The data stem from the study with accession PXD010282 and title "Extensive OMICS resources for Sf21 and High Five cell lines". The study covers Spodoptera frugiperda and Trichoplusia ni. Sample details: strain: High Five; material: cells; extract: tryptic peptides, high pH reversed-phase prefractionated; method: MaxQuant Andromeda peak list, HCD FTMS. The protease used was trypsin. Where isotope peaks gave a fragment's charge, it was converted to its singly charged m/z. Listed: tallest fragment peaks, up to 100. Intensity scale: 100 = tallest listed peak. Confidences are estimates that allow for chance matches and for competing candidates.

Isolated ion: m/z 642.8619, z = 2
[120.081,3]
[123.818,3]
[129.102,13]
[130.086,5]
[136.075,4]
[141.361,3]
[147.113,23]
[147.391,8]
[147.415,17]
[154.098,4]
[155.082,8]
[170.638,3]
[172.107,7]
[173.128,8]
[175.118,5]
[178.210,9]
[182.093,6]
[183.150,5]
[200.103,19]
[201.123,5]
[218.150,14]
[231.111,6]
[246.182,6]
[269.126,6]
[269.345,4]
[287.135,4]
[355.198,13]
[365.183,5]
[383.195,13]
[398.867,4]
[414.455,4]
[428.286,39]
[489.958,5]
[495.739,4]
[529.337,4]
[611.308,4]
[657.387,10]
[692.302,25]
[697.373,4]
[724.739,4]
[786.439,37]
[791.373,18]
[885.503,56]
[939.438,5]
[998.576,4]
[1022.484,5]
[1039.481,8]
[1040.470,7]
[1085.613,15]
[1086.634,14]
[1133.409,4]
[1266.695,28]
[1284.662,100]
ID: QASIVEQTPIAK (99%)
Mods: none
Formula: C56H97N15O19
Calculated mass: 1283.7085 Da
Share of listed intensity explained: 45%
Backbone bonds with an ion: 9 of 11
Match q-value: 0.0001
Precursor neutral mass: 1283.709 Da
Order not fixed by the main ion series: Q1-A2, P9-I10
Assigned peaks: y1 147.11; y2 218.15; y4 428.29; y5 529.34; y6 657.39; y7 786.44; y8 885.50; y9 998.58; y10 1085.61; b2 200.10; b3 287.14; y1-H2O 129.10; y1-NH3 130.09; y2-NH3 201.12; b2-H2O 182.09; b3-H2O 269.13; b4-NH3 383.20; b6-NH3 611.31; a2 172.11